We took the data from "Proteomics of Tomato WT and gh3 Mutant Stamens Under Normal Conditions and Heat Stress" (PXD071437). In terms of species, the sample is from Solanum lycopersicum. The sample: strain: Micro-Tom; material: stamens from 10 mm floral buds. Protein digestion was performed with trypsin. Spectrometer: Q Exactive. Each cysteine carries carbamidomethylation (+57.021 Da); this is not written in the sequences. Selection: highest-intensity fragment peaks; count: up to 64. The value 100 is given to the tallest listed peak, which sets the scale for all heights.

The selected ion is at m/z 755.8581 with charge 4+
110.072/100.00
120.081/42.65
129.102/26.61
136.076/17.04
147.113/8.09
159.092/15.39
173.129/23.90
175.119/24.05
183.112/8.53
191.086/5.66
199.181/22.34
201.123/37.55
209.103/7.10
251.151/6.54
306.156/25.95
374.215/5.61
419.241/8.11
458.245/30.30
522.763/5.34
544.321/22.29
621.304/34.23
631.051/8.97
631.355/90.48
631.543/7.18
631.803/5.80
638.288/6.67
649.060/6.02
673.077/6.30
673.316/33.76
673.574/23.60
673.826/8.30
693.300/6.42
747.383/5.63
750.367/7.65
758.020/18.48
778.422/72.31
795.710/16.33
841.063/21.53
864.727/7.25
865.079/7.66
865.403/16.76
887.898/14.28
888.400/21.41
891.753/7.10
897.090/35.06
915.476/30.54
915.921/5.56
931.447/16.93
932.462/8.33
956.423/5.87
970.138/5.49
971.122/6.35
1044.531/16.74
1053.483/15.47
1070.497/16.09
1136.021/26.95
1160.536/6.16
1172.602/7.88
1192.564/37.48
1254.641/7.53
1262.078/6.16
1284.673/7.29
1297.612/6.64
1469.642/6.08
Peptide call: ISMPAHLMYDGRDDNLFEHFSAVAQR, 0.99
PTMs: none
Formula: C132H198N38O40S2
Precursor mass error: -1.2 ppm
Explained intensity: 66%
Backbone bonds with an ion: 15 of 25
Precursor neutral mass: 3019.403 Da
Identified fragments: 110.072 imm(H), 631.355 y6, 778.422 y7, 120.081 imm(F), 201.123 b2, 1192.564 y20^2, 897.090 y23^3, 621.304 y16^3, 915.476 y8, 458.245 y8^2, 1136.021 y19^2, 306.156 internal PAH, 175.119 y1, 173.129 a2, 544.321 y5, 841.063 y21^3, 136.076 imm(Y), 931.447 y16^2, 1044.531 y9, 1070.497 y18^2, 1053.483 b18^2, 183.112 b2-H2O, 419.241 internal PAHL, 209.103 internal AH, 251.151 internal HL, 374.215 y3, 522.763 b9^2